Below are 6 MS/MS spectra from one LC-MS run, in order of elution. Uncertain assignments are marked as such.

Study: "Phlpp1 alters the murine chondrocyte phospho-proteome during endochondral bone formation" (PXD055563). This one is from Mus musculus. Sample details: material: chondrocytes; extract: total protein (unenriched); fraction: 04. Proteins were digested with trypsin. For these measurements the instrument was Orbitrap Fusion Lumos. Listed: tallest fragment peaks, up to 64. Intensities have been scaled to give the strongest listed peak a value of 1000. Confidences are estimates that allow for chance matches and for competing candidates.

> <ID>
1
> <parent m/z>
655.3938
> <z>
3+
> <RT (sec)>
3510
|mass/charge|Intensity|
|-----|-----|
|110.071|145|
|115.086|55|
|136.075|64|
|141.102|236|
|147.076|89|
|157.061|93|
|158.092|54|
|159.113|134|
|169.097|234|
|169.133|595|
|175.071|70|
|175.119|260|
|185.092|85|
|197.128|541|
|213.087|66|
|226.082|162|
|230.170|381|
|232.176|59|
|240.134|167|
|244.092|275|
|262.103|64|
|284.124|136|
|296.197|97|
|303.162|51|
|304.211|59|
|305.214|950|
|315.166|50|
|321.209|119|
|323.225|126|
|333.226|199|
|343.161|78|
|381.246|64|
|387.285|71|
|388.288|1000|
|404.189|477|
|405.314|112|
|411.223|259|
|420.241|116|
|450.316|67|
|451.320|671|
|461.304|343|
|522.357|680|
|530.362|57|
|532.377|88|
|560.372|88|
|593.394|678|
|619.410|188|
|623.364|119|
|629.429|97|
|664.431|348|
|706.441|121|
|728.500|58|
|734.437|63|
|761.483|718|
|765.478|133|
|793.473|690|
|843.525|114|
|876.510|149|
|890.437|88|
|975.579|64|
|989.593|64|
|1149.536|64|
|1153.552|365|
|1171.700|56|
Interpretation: SSSVK(tmtpro)PVVDPAAAK(tmtpro)
Conf.: confident
Not ruled out: -
Molecular formula: C75[13C]14H152N18[15N]4O26
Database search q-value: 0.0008
Protein's organism: Mus musculus
Order not shown by the fragments: V4-K5, P6-V7
Annotation:
451.320	y1
522.357	y2
593.394	y3
664.431	y4
761.483	y5
381.246	y5++
876.510	y6
975.579	y7
1171.700	y9
175.071	b2
262.103	b3
793.473	b5
989.593	b7
843.525	y11-NH3++
157.061	b2-H2O
244.092	b3-H2O
343.161	b4-H2O
147.076	a2
765.478	a5
240.134	int(PAA)
284.124	int(DPA)
296.197	int(PVV)
411.223	int(PVVD)
619.410	int(SVK(tmtpro))
629.429	int(VK(tmtpro)P)
706.441	int(SSVK(tmtpro))
728.500	int(VK(tmtpro)PV)
305.214	cleaved tag

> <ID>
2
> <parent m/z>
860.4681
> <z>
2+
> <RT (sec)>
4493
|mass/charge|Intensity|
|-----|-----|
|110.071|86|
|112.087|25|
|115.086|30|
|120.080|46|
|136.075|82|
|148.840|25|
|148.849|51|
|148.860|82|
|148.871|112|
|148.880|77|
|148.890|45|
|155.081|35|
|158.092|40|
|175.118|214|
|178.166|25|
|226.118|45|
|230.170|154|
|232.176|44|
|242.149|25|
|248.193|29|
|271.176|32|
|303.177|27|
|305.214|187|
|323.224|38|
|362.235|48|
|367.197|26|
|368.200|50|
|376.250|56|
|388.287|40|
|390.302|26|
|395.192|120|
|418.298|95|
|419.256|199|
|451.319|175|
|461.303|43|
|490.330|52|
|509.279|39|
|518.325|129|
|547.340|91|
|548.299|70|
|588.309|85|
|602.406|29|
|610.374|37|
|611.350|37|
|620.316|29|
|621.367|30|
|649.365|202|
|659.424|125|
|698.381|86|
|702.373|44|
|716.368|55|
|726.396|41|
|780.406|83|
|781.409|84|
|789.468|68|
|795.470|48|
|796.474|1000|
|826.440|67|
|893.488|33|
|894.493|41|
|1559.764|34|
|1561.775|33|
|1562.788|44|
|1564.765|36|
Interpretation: (tmtpro)-NVMMIQSC(cam)K(tmtpro) via the M+1 peak
Conf.: confident
Not ruled out: -
Molecular formula: C60[13C]14H129N15[15N]4O20S3
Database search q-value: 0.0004
Protein's organism: Mus musculus
Order not shown by the fragments: none
Annotation:
451.319	y1
611.350	y2
698.381	y3
826.440	y4
419.256	b1
518.325	b2
649.365	b3
780.406	b4
893.488	b5
490.330	a2
621.367	a3
305.214	cleaved tag
781.409	b4 iso1
894.493	b5 iso1

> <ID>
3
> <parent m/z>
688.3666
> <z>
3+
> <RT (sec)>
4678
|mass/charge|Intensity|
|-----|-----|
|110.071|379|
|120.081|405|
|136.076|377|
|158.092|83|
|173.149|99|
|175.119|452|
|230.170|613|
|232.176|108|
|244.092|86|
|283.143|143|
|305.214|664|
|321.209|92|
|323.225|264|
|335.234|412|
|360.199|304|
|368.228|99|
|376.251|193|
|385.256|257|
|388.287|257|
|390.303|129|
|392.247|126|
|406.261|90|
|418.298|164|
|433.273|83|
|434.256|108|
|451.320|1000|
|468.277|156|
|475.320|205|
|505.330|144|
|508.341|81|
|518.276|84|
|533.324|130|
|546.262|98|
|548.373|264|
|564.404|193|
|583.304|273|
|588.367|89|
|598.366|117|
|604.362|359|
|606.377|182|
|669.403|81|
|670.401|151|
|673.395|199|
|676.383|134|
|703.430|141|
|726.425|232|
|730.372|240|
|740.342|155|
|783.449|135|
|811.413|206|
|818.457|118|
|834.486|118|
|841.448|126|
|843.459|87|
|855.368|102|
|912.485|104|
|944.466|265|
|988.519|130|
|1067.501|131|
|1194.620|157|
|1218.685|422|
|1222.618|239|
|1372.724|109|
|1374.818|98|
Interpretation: (tmtpro)-SLTLDGEEENGQVPLR via the M+2 peak
Conf.: fairly confident
Not ruled out: -
Molecular formula: C81[13C]7H146N22[15N]2O32
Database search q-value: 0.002
Protein's organism: Mus musculus
Order not shown by the fragments: L4-D5, G6-E8, G11-V13, P14-L15
Annotation:
175.119	y1
385.256	y3
669.403	y6
783.449	y7
912.485	y8
392.247	b1
505.330	b2
606.377	b3
834.486	b5
158.092	y1-NH3
368.228	y3-NH3
588.367	b3-H2O
305.214	cleaved tag
670.401	y6 iso1

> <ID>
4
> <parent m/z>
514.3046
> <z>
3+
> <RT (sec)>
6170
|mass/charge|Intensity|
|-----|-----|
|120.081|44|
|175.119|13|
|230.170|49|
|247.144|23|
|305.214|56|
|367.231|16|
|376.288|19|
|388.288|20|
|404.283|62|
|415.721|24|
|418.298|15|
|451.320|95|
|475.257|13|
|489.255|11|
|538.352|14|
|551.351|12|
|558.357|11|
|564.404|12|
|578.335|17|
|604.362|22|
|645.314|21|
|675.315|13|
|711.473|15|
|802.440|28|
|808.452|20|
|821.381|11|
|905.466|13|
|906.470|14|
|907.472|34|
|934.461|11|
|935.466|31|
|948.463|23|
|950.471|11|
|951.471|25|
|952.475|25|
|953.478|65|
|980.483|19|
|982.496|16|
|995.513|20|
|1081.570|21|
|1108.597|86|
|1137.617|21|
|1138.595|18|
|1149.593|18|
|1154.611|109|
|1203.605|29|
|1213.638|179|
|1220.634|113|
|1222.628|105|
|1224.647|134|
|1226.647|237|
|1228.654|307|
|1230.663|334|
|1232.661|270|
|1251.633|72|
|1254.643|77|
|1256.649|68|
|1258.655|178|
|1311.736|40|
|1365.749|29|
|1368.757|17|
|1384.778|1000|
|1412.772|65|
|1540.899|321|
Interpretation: (tmtpro)-VFQEFIK(tmtpro), carrying a sodium ion in place of a proton (+21.982 Da) at an undetermined site
Conf.: tentative
Not ruled out: -
Annotation:
451.320	y1
564.404	y2
711.473	y3
1137.617	y6
404.283	b1
551.351	b2
376.288	a1
1540.899	p
120.081	Imm-F
305.214	cleaved tag

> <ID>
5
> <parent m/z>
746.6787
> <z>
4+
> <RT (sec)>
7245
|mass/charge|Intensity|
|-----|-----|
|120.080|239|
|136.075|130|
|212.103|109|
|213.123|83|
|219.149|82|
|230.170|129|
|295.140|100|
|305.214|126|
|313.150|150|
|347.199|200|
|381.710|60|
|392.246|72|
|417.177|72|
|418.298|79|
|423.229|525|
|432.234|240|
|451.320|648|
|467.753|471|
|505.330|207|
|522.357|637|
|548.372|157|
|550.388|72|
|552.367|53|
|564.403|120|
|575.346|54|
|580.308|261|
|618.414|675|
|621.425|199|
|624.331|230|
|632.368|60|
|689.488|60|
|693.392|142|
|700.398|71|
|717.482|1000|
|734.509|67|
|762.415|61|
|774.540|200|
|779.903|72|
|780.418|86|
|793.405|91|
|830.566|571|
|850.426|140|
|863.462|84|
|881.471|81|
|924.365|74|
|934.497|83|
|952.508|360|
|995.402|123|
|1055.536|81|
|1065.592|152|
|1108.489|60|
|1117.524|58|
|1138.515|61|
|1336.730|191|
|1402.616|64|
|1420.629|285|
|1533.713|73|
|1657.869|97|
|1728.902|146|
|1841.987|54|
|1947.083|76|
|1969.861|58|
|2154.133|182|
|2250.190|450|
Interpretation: (tmtpro)-SLLVIPNTLAVNAAQDSTDLVAK(tmtpro) with a sodium ion in place of a proton (+21.982 Da); the site is not settled
Conf.: fairly confident
Not ruled out: -
Protein's organism: Mus musculus
Annotation:
451.320	y1
522.357	y2
621.425	y3
734.509	y4
779.903	y12++
1657.869	y13
1728.902	y14
1841.987	y15
2154.133	y18
392.246	b1
505.330	b2
618.414	b3
717.482	b4
830.566	b5
1947.083	b16
2250.190	b19
689.488	a4
212.103	int(PN)
295.140	int(PNT-H2O)
313.150	int(PNT)
305.214	cleaved tag

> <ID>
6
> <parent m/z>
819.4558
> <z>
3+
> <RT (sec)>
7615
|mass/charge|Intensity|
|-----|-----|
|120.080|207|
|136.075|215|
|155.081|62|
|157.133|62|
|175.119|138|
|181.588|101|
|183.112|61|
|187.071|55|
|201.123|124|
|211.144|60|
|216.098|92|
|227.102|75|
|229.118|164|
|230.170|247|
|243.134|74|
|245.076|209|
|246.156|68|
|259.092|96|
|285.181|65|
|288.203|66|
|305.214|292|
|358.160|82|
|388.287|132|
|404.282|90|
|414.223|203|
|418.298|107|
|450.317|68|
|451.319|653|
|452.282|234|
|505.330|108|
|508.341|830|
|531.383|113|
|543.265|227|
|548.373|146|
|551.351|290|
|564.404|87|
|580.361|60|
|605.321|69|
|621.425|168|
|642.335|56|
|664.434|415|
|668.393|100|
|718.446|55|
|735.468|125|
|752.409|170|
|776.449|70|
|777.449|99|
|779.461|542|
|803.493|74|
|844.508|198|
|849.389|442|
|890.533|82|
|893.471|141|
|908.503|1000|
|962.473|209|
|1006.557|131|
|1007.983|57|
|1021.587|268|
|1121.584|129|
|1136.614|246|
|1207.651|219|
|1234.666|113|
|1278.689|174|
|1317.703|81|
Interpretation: (tmtpro)-FVLDEIDAALDNTNIGK(tmtpro)
Conf.: confident
Not ruled out: -
Molecular formula: C97[13C]14H180N22[15N]4O35
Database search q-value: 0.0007
Protein's organism: Mus musculus
Order not shown by the fragments: L10-T13
Annotation:
451.319	y1
508.341	y2
621.425	y3
735.468	y4
452.282	b1
551.351	b2
664.434	b3
779.461	b4
908.503	b5
1021.587	b6
1136.614	b7
1207.651	b8
1278.689	b9
718.446	y4-NH3
187.071	int(DA)
201.123	int(LD-CO)
216.098	int(NT)
229.118	int(LD)
243.134	int(EI)
245.076	int(DE)
358.160	int(LDE)
120.080	Imm-F
305.214	cleaved tag